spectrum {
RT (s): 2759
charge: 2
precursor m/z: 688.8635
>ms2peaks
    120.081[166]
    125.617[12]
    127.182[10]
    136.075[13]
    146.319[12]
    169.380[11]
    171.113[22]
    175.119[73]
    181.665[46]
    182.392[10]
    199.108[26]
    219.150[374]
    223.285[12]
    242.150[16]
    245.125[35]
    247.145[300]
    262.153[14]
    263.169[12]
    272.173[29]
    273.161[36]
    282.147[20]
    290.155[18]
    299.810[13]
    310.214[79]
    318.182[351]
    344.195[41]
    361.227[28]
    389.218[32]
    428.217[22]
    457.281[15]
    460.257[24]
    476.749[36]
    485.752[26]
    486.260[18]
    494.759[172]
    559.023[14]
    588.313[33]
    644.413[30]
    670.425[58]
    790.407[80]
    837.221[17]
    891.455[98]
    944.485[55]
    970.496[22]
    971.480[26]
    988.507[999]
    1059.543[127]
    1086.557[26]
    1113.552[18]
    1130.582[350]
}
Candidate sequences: {"FVAAPTTTQSTPR": "99%"}
PTMs: none | Elemental formula: C60H97N17O20 | Precursor mass error: +2.1 ppm | Share of listed intensity explained: 83% | Bonds covered: 9 of 12 | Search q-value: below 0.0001 | Order not fixed by the main ion series: F1-V2, S10-T11
Ion assignments: 120.081 = imm(F) | 171.113 = int(VA) | 175.119 = y1 | 199.108 = int(PT) | 219.150 = a2 | 242.150 = int(VAA) | 247.145 = b2 | 272.173 = y2 | 318.182 = b3 | 361.227 = a4 | 389.218 = b4 | 460.257 = y4 | 485.752 = y9-18(2+) | 494.759 = y9(2+) | 588.313 = y5 | 790.407 = y7 | 891.455 = y8 | 970.496 = y9-18 | 971.480 = y9-17 | 988.507 = y9 | 1059.543 = y10 | 1113.552 = y11-17 | 1130.582 = y11

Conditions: The sample is from Mycobacterium tuberculosis H37Rv. The peptides result from digestion with trypsin. Tandem mass spectra were obtained on Orbitrap Eclipse.